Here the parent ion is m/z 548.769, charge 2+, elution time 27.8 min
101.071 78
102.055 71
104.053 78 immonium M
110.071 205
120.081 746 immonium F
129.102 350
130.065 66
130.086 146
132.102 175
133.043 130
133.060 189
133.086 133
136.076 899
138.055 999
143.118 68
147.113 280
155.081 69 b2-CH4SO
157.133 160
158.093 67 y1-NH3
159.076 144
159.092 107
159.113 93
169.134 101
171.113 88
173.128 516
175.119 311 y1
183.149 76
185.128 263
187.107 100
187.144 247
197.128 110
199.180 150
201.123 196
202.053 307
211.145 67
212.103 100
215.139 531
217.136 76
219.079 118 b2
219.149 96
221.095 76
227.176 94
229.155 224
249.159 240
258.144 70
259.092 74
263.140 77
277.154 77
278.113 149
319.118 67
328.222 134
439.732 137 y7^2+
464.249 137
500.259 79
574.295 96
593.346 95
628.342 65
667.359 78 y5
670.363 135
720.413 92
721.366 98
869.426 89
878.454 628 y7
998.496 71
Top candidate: AM(+15.99)PNTLMFR 30% or other 70%
Measured neutral mass: 1095.523 Da

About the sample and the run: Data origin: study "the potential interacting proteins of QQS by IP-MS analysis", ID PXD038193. The sample was obtained from Arabidopsis thaliana. Conditions of this sample: material: anthers; time: flower stage 12-15; genotype: QQS overexpression (35S:QQS-GFP); extract: anti-GFP immunoprecipitation. Proteins were subjected to digestion with trypsin. These are HCD spectra acquired on LTQ.